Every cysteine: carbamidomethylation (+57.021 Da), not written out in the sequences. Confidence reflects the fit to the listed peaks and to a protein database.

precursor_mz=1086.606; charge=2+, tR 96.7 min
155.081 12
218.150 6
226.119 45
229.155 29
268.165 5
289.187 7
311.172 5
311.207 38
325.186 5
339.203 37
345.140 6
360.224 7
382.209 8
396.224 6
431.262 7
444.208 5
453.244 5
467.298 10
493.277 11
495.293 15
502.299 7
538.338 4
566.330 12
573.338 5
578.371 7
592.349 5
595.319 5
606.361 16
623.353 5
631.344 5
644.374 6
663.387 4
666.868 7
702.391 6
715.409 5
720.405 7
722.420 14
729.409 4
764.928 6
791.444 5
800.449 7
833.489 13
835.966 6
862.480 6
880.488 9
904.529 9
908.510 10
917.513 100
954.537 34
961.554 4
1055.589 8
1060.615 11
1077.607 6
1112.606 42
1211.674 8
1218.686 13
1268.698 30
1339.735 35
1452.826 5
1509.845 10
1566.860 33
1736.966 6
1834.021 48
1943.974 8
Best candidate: PGAIPGIGGIAGVGTPAAAAAAAAAAK, 99%
PTMs: none
Elemental formula: C96H162N28O29
Matched intensity: 80%
Cleavages seen: 22 of 26
Precursor neutral mass: 2171.197 Da
Fragment assignments: 218.150 is y2, 289.187 is y3, 360.224 is y4, 431.262 is y5, 502.299 is y6, 573.338 is y7, 644.374 is y8, 715.409 is y9, 954.537 is y12, 1055.589 is y13, 1112.606 is y14, 1211.674 is y15, 1268.698 is y16, 1339.735 is y17, 1452.826 is y18, 1509.845 is y19, 1566.860 is y20, 1736.966 is y22, 1834.021 is y23, 917.513 is y23^2, 155.081 is b2, 226.119 is b3, 339.203 is b4, 493.277 is b6, 606.361 is b7, 663.387 is b8, 720.405 is b9, 833.489 is b10, 904.529 is b11, 961.554 is b12, 1060.615 is b13, 1218.686 is b15, 908.510 is y23-18^2, 702.391 is b9-18, 311.207 is a4, 1077.607 is precursor-18^2, 268.165 is internal-IPG, 311.172 is internal-PAAA, 325.186 is internal-PGIG, 382.209 is internal-PGIGG, 453.244 is internal-PAAAAA, 495.293 is internal-PGIGGI

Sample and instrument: The sample was obtained from Homo sapiens. The sample: material: lung tissue; clinical group: lung adenocarcinoma tumor; method: nanoLC-MS/MS, Q Exactive Plus, data-dependent, label-free. Which fragmentation method? HCD.